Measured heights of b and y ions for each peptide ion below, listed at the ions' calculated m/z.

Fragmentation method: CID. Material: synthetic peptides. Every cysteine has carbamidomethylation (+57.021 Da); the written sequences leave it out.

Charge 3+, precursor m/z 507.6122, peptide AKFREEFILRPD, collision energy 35
200.139	2	b_2
231.098	2	y_2
307.187	1	y_5(2+)
316.679	1	b_5(2+)
381.201	4	b_6(2+)
387.199	3	y_3
445.243	1	y_7(2+)
454.735	10	b_7(2+)
500.283	14	y_4
567.819	3	b_9(2+)
587.814	4	y_9(2+)
613.367	9	y_5
632.352	1	b_5
645.870	5	b_10(2+)
661.349	100	y_10(2+)
725.396	3	y_11(2+)
760.435	5	y_6
761.394	5	b_6
908.462	2	b_7

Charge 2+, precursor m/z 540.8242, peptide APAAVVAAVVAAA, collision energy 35
161.092	3	y_2
232.129	9	y_3
311.171	6	b_4
331.198	37	y_4
410.240	72	b_5
430.266	53	y_5
501.303	31	y_6
509.308	100	b_6
572.340	84	y_7
580.345	31	b_7
651.382	66	b_8
671.409	87	y_8
750.451	72	b_9
849.519	37	b_10
920.556	28	b_11
991.594	9	b_12

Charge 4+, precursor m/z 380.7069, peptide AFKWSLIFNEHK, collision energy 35
147.113	1	y_1
219.113	5	b_2
263.141	3	y_6(3+)
267.147	4	b_4(2+)
300.836	5	y_7(3+)
310.663	3	b_5(2+)
329.847	2	y_8(3+)
337.666	18	y_5(2+)
347.208	6	b_3
367.205	3	b_6(2+)
394.208	45	y_6(2+)
413.214	1	y_3
423.747	2	b_7(2+)
434.572	74	y_10(3+)
450.751	16	y_7(2+)
458.572	19	b_11(3+)
483.594	100	y_11(3+)
494.267	7	y_8(2+)
527.257	5	y_4
533.287	1	b_4
587.306	9	y_9(2+)
620.319	4	b_5
674.326	6	y_5
733.403	3	b_6

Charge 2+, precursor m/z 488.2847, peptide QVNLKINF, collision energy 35
166.086	38	y_1
228.134	25	b_2
280.129	38	y_2
374.721	25	y_6(2+)
393.213	25	y_3
405.745	25	b_7(2+)
455.261	62	b_4
521.308	100	y_4
634.392	12	y_5
748.435	75	y_6

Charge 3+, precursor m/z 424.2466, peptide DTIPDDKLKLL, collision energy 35
132.102	3	y_1
187.144	2	y_3(2+)
217.082	8	b_2
245.186	2	y_2
330.166	3	b_3
365.247	23	y_6(2+)
393.187	2	b_7(2+)
471.287	100	y_8(2+)
486.365	1	y_4
527.829	45	y_9(2+)
542.246	2	b_5
570.319	8	b_10(2+)
578.353	1	y_10(2+)

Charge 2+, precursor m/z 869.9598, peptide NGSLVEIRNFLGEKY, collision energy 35
259.104	2	b_3
310.176	15	y_2
372.188	3	b_4
439.219	3	y_3
471.256	4	b_5
496.240	24	y_4
565.801	6	b_10(2+)
570.314	3	y_9(2+)
600.299	6	b_6
609.324	13	y_5
622.343	2	b_11(2+)
634.835	3	y_10(2+)
650.854	6	b_12(2+)
684.370	8	y_11(2+)
713.383	4	b_7
715.375	5	b_13(2+)
740.912	12	y_12(2+)
756.393	8	y_6
779.423	15	b_14(2+)
784.428	17	y_13(2+)
812.938	14	y_14(2+)
983.527	13	b_9
1026.537	37	y_8
1130.595	34	b_10
1139.621	38	y_9
1243.679	100	b_11
1268.663	45	y_10
1300.701	29	b_12
1367.732	19	y_11
1429.743	88	b_13
1480.816	5	y_12